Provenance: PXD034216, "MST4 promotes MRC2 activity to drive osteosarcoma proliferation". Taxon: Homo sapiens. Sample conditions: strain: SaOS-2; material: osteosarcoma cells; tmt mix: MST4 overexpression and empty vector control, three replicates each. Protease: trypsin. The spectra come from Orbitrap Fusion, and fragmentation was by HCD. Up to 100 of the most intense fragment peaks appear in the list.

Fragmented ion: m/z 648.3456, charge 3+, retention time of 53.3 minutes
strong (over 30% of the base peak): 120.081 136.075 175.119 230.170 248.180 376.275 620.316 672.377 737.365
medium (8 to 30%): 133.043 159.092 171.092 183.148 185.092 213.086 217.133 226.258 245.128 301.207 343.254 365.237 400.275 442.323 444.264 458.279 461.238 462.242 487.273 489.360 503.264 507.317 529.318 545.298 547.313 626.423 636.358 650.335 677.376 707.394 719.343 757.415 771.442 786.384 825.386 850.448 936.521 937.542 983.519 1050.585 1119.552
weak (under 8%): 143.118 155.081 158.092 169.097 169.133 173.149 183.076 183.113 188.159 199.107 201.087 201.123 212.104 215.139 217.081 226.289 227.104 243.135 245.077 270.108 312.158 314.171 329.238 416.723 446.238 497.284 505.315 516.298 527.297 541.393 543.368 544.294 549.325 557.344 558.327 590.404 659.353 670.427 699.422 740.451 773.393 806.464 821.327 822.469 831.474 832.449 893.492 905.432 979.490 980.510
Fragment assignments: 376.28 -> y1; 507.32 -> y2; 636.36 -> y3; 707.39 -> y4; 806.46 -> y5; 893.49 -> y6; 301.21 -> b1; 503.26 -> b3; 650.34 -> b4; 737.37 -> b5; 850.45 -> b6; 979.49 -> b7; 1119.55 -> b9-H2O; 314.17 -> internal LEA; 120.08 -> imm(F); 230.17 -> intact tag
Assignment: [TMT6plex]-ASDFSLEASVAEMK[TMT6plex]
Conf.: 0.99
Modified residues: a TMT 6/10/11-plex tag on the N-terminus and a TMT 6/10/11-plex tag on K14 | Calculated mass: 1942.0123 Da | Intensity explained: 32% | Bonds covered: 12 of 13 | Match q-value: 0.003 | Protein match: Kinetochore-associated protein DSN1 homolog (DSN1, Q9H410) | Residues: 199-212 | Protein's organism: Homo sapiens | Neutral mass: 1942.015 Da